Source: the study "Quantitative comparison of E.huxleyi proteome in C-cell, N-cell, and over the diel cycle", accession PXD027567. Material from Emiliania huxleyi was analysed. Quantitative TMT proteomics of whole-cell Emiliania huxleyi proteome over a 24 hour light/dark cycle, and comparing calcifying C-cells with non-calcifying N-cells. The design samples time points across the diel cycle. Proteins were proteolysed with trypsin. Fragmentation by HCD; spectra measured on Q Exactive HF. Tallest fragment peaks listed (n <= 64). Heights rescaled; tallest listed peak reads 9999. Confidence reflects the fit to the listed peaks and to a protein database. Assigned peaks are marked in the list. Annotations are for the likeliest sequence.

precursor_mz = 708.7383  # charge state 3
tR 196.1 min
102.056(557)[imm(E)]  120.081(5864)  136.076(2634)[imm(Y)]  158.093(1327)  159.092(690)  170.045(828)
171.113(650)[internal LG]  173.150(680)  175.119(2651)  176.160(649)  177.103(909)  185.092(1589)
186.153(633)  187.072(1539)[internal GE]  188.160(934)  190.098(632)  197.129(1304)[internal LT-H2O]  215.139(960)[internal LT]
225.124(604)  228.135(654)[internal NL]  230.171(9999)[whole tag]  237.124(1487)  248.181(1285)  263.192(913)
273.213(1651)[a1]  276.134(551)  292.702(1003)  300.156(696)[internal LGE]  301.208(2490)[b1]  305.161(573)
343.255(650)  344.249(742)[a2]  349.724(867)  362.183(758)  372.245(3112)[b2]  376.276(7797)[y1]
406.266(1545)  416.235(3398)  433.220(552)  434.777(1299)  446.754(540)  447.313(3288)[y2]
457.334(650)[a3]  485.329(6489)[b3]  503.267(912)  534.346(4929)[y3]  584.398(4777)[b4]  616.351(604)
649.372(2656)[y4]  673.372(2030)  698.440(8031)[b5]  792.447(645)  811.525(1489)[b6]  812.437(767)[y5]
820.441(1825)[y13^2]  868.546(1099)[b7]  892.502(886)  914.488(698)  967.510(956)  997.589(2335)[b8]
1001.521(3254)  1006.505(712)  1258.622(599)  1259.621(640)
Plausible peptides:
1) [+229.1629]-AALVNLGELTTYDSAK[+229.1629]	confident
Modified residues: a TMT 6/10/11-plex tag on the N-terminus and a TMT 6/10/11-plex tag on K16 | Calculated mass: 2123.1880 Da | Precursor error: +2.4 ppm | Backbone bonds with an ion: 13 of 15 | Stretches of unproven order: L9-T11